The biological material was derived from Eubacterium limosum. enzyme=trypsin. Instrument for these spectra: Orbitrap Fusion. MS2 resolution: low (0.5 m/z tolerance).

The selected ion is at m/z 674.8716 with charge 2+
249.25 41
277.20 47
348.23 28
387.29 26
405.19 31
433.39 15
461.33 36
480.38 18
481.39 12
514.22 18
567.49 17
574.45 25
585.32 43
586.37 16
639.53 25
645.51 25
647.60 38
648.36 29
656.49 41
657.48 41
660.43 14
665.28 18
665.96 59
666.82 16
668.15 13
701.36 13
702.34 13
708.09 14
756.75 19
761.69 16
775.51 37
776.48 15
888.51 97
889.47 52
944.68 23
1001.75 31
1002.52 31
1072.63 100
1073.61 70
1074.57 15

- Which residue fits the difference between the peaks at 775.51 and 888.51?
  The two peaks differ by 113.00; this matches leucine or isoleucine (L/I), residue mass 113.08.

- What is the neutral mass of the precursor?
  Applying (m/z − 1.00728) × 2 yields 1347.729 Da.

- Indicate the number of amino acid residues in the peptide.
  11 residues long.

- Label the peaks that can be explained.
  y3 (405.19); y6 (775.51); y7 (888.51); y8 (1001.75); y9 (1072.63); b2 (277.20); b3 (348.23); b4 (461.33); b5 (574.45); b6 (702.34); b8 (944.68); y3-H2O (387.29); a2 (249.25); a4 (433.39); p-H2O^2+ (665.96); y6 isotope (776.48); y7 isotope (889.47)

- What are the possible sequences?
  YIAIIQELEEK (confidence 99%)

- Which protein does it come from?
  RNA helicase (B2M23_07370, A0AAC9QTJ7), residues 398 to 408; it is shared, with other genes numbering 1.

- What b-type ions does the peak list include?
  b2, b3, b4, b5, b6 and b8.

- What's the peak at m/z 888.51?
  m/z 888.51 = y7; the last 7 residues (IQELEEK), charge 1+.